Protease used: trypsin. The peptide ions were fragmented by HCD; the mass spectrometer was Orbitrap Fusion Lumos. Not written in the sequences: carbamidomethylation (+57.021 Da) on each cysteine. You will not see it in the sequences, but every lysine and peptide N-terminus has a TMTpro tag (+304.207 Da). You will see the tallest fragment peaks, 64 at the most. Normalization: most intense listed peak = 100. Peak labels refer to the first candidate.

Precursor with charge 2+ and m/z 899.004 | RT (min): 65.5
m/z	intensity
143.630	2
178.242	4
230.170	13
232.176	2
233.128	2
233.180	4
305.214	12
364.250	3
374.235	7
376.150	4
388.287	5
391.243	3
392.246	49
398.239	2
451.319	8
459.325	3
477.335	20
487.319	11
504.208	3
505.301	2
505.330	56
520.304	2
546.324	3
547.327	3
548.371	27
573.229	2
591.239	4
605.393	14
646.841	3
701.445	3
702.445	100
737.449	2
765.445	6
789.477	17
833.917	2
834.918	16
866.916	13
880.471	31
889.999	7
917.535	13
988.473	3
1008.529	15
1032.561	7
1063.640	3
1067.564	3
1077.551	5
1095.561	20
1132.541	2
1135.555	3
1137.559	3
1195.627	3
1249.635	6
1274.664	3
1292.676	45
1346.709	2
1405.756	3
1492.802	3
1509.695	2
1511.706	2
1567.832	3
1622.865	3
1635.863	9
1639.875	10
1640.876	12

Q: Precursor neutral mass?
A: 1795.993 Da, calculated as (m/z − 1.00728) × 2.

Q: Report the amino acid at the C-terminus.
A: K = lysine.

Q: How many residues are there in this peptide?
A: Length: 11 residues.

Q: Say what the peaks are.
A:
m/z 451.32: y1
m/z 548.37: y2
m/z 605.39: y3
m/z 702.45: y4
m/z 789.48: y5
m/z 917.54: y6
m/z 1032.56: y7
m/z 1195.63: y8
m/z 1292.68: y9
m/z 646.84: y9++
m/z 1405.76: y10
m/z 392.25: b1
m/z 505.33: b2
m/z 765.45: b4
m/z 880.47: b5
m/z 1008.53: b6
m/z 1095.56: b7
m/z 1249.64: b9
m/z 1274.66: y9-H2O
m/z 487.32: b2-H2O
m/z 1077.55: b7-H2O
m/z 364.25: a1
m/z 477.34: a2
m/z 737.45: a4
m/z 1067.56: a7
m/z 890.00: p-H2O++
m/z 376.15: internal PYD
m/z 504.21: internal PYDQ
m/z 591.24: internal PYDQS
m/z 305.21: cleaved tag

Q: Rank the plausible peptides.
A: SIPYDQSPGPK (almost certain, 99%)

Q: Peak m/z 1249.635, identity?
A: The m/z 1249.635 peak is b9, meaning the first 9 residues (SIPYDQSPG), charge 1+.